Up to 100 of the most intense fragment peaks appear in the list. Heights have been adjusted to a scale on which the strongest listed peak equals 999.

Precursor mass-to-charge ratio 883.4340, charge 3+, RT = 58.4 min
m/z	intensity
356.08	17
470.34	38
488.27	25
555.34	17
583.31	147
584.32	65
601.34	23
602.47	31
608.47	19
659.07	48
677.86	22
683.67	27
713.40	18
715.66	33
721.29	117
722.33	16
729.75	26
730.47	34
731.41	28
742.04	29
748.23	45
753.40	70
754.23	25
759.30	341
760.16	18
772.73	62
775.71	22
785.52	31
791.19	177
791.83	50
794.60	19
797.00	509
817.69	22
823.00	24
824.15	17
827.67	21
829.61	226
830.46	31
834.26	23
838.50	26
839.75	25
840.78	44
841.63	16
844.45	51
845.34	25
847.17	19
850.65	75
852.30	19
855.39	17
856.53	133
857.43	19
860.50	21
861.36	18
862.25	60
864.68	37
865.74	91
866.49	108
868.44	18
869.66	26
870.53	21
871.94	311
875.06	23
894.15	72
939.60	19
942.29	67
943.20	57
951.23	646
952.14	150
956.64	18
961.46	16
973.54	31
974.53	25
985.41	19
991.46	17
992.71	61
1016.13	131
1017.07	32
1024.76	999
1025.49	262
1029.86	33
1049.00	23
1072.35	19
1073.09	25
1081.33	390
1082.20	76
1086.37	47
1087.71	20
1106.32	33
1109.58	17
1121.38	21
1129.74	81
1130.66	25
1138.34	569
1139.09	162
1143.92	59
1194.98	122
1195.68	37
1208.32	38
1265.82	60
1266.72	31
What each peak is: 602.47 y5; 973.54 y8 +EIE; 951.23 y16²⁺; 1024.76 y17²⁺ +M(ox); 1081.33 y18²⁺ +L; 721.29 y18³⁺; 1138.34 y19²⁺ +N; 759.30 y19³⁺; 1194.98 y20²⁺ +I; 797.00 y20³⁺; 488.27 b4; 601.34 b5 +L; 748.23 b6 +M(ox); 862.25 b7 +N; 583.31 b5-H2O; 829.61 y14²⁺ or b14-H2O²⁺; 974.53 y8+i
Suggested sequence: EMINLM(ox)NENNLTELEIEKEGLR 99%
Formula: C110H186N30O41S2; Calculated monoisotopic mass: 2647.2833 Da; Share of listed intensity explained: 52%; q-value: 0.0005; Measured neutral mass: 2647.280 Da; Residues the ladder does not order: E1-M2, E8-L14, E15-E17, K18-R22

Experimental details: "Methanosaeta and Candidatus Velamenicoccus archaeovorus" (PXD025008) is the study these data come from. Recorded for this sample: run type: fraction series; organism: Methanosaeta and Candidatus Velamenicoccus archaeovorus (enrichment culture); material: cells; medium: methanogenic medium with limonene as carbon source; fraction: gel slice 10. The digesting enzyme was trypsin. Peptides were fragmented with CID and the spectra were recorded on LTQ Orbitrap Velos. Low-resolution MS/MS; allow 0.5 m/z on fragment masses.